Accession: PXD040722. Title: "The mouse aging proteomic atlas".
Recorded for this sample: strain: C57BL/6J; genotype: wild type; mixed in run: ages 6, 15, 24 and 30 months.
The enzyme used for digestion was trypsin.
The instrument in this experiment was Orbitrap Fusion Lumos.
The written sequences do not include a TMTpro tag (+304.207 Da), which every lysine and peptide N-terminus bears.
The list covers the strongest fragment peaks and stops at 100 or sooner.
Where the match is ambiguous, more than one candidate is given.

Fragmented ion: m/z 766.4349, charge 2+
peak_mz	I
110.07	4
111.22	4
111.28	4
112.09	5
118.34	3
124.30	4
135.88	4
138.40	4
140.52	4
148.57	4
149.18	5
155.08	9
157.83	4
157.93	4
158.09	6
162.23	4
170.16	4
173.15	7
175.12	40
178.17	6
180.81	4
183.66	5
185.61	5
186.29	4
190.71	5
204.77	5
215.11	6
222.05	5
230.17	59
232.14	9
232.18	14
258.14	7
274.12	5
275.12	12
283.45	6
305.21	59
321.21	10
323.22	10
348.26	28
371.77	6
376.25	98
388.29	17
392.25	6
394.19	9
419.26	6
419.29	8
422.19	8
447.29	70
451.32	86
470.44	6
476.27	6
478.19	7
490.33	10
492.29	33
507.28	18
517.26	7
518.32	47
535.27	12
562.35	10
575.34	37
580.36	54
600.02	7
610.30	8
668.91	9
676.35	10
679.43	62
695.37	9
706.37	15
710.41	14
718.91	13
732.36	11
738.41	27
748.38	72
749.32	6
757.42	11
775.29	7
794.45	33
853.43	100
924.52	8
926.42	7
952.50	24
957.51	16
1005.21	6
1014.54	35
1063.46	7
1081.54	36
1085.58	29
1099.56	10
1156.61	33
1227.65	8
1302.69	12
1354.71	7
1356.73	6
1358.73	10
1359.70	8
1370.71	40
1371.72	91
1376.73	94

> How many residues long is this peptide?
Residues: 9.

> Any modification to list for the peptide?
No.

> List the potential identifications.
AAAGYDVEK
Conf.: confident, 99%
Lower-ranked matches: none close

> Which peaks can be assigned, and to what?
tag ion: 305.21
a1: 348.26
b1: 376.25
a2: 419.29
b2: 447.29
y1: 451.32
a3: 490.33
b3: 518.32
y2-H2O: 562.35
b4: 575.34
y2: 580.36
y3: 679.43
a5: 710.41
b5: 738.41
prec-H2O(2+): 757.42
y4: 794.45
b6: 853.43
b7: 952.50
y5: 957.51
y6: 1014.54
b8: 1081.54
y7: 1085.58
y8: 1156.61